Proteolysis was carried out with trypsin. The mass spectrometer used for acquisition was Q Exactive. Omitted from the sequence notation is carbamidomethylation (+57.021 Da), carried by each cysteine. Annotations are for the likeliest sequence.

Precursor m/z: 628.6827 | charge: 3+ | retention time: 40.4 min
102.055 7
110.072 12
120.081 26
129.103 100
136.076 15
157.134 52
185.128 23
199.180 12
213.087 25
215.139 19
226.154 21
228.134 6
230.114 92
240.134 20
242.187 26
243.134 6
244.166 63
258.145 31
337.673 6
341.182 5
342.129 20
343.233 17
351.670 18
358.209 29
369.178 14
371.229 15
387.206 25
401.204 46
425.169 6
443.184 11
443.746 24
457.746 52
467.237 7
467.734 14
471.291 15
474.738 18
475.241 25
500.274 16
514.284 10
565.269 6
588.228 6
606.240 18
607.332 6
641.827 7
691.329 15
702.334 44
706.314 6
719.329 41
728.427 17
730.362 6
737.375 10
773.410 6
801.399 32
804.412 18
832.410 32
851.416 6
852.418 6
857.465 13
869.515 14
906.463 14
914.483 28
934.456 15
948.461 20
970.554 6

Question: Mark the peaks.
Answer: y2 +PN 230.114; y3 +K 358.209; y4 +L 471.291; y7 +GSL 728.427; y8 +E 857.465; y9 +L 970.554; b2 +AL 185.128; b5 +NEH 565.269; b6 +H 702.334; b6^2 351.670; b7 +V 801.399; b7^2 401.204; b8 +L 914.483; b8^2 457.746; b9^2 +L 514.284; y2-NH3 213.087; y3-NH3 341.182; b12-H2O^2 641.827; a2 157.134; a7 773.410; LE-CO internal 215.139; KP internal 226.154; LN internal 228.134; GSL-H2O internal 240.134; LK internal 242.187; LE internal 243.134; GSL internal 258.145; GSLL internal 371.229; immonium E 102.055; immonium H 110.072

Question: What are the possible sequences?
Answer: ALNEHHVLLEGSLLKPN
How sure: 99%
Not ruled out: none close

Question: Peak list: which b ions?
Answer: b2, b5, b6, b7, b8 and b9.

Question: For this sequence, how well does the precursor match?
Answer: Theoretical m/z = 628.6828, thus error = -0.1 ppm.